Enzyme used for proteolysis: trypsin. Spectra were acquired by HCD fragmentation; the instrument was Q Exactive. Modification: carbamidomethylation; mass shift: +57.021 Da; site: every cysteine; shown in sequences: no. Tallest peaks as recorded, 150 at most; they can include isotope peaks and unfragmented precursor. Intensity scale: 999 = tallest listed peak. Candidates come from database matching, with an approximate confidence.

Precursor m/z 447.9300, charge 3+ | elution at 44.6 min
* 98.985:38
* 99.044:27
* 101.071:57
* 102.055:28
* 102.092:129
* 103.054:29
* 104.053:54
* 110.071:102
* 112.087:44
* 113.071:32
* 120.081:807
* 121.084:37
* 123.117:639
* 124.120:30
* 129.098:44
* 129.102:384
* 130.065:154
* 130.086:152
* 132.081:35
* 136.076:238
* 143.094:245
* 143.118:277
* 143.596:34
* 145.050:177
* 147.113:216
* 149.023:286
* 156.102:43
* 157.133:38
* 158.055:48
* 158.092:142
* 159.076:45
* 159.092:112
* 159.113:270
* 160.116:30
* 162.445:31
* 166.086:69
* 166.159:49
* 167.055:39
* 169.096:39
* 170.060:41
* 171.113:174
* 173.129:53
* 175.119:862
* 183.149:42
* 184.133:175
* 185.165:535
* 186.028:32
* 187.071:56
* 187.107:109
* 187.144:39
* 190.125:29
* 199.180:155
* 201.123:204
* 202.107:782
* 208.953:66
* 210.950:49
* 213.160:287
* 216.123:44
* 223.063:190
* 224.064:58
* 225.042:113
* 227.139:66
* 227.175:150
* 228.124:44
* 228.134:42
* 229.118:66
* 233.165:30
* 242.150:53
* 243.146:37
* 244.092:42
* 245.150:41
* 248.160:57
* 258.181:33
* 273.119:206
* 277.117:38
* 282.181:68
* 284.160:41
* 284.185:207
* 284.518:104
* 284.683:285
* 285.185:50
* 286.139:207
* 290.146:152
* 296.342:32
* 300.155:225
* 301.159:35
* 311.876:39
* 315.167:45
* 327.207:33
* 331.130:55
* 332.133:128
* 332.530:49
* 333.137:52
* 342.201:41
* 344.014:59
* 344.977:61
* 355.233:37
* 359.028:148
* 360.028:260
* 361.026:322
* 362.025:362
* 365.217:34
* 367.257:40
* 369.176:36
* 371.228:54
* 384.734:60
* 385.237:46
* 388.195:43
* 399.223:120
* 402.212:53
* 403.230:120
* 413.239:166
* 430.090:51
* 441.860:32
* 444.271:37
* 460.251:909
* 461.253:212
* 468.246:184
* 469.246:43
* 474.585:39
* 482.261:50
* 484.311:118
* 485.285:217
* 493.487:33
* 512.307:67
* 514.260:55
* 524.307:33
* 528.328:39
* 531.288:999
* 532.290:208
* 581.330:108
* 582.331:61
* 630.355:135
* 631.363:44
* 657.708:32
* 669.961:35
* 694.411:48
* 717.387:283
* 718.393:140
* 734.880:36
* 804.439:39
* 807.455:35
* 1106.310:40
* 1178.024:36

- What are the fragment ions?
  m/z 112.087: immonium R-NH3
m/z 158.092: y1-NH3
m/z 175.119: y1
m/z 185.165: a2
m/z 213.160: b2
m/z 228.134: internal-VAG
m/z 242.150: internal-AGI
m/z 273.119: y2-NH3
m/z 286.139: internal-VAD
m/z 290.146: y2
m/z 300.155: internal-ADL
m/z 301.159: internal-ADL 13C
m/z 315.167: internal-SVAG
m/z 342.201: internal-DLL
m/z 371.228: a4
m/z 399.223: b4
m/z 403.230: y3
m/z 413.239: internal-ADLL
m/z 460.251: y4
m/z 461.253: y4 13C
m/z 484.311: a5
m/z 512.307: b5
m/z 514.260: y5-NH3
m/z 531.288: y5
m/z 532.290: y5 13C
m/z 630.355: y6
m/z 631.363: y6 13C
m/z 694.411: b7-H2O
m/z 717.387: y7
m/z 718.393: y7 13C

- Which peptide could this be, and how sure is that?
  LVADLLSVAGIDR (very high)

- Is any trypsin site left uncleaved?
  None were missed.

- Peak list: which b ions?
  b2, b4 and b5.

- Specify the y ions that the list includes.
  y1, y2, y3, y4, y5, y6 and y7.

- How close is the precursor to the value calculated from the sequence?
  From the calculated m/z, 447.9294, an error of +1.3 ppm follows.